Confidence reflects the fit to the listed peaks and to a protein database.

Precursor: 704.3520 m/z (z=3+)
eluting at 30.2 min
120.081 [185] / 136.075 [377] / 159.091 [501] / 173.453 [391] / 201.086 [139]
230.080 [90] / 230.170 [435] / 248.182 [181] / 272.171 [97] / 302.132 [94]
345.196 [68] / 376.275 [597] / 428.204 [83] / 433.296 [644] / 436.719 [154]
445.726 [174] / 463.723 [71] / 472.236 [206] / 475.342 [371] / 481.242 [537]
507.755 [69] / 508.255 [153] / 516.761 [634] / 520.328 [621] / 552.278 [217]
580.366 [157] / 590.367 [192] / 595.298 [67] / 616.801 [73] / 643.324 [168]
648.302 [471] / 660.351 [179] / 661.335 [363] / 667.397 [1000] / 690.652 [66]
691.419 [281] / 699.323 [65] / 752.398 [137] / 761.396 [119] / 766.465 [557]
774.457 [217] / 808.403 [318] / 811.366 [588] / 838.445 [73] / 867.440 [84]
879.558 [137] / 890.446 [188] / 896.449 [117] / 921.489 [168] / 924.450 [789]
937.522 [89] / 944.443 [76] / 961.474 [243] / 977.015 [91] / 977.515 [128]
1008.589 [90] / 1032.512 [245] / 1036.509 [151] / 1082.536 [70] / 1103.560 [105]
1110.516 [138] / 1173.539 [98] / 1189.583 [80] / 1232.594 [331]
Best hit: (+229.16)-DTSDYLWYM(+15.99)TDVK(+229.16)
Posterior probability: 0.99
Next best: nothing close
Mods: a TMT 6/10/11-plex tag on the N-terminus, oxidation on M9 and a TMT 6/10/11-plex tag on K13 | Monoisotopic mass: 2110.0335 Da | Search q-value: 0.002 | Order not fixed by the main ion series: T2-D4
Fragment matches: b_6 = 924.450, y_1 = 376.275, b_5 = 811.366, immonium W = 159.091, b_4 = 648.302, whole tag = 230.170, immonium Y = 136.075, y_2 = 475.342, y_4 = 691.419, y_5-CH4SO = 774.457, y_3 = 590.367, b_7 = 1110.516, a_6 = 896.449, y_6-CH4SO = 937.522, y_5 = 838.445, a_7 = 1082.536, b_1 = 345.196

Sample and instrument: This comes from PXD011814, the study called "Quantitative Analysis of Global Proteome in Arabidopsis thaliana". Organism: Arabidopsis thaliana. Cleaved with trypsin. Instrument: Q Exactive; fragmentation: HCD.